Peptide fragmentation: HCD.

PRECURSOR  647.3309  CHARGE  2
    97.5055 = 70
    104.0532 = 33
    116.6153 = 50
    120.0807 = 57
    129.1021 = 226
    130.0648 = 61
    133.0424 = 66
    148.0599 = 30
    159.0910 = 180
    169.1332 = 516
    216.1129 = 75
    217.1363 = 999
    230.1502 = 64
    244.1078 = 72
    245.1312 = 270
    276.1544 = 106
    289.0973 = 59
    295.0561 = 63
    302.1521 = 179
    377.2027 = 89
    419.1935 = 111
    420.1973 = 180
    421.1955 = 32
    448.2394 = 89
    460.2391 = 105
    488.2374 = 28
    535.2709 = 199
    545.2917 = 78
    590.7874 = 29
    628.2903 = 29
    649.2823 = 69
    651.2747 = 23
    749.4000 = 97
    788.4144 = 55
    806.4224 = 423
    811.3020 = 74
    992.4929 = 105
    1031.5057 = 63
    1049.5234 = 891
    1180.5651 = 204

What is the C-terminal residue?
Glutamate (E).

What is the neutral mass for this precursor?
1292.647 Da, the result of (m/z minus 1.00728) times 2.

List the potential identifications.
IMGWGTISATKE (confident, 99%)

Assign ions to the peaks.
104.05 imm(M) | 148.06 y1 | 159.09 imm(W) | 216.11 internal-GW-CO | 217.14 a2 | 230.15 internal-TK | 244.11 internal-GW | 245.13 b2 | 276.15 y2 | 302.15 b3 | 377.20 y3 | 448.24 y4 | 535.27 y5 | 590.79 y11^2 | 628.29 b6-H2O | 749.40 y7 | 788.41 y8-H2O | 806.42 y8 | 992.49 y9 | 1031.51 y10-H2O | 1049.52 y10 | 1180.57 y11

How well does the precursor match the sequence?
The expected m/z is 647.3290, making the error +2.9 ppm.

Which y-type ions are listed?
y1, y2, y3, y4, y5, y7, y8, y9, y10 and y11.

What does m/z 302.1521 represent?
For m/z 302.1521, the assignment is b3: the first 3 residues (IMG), charge 1+.

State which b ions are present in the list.
b2 and b3.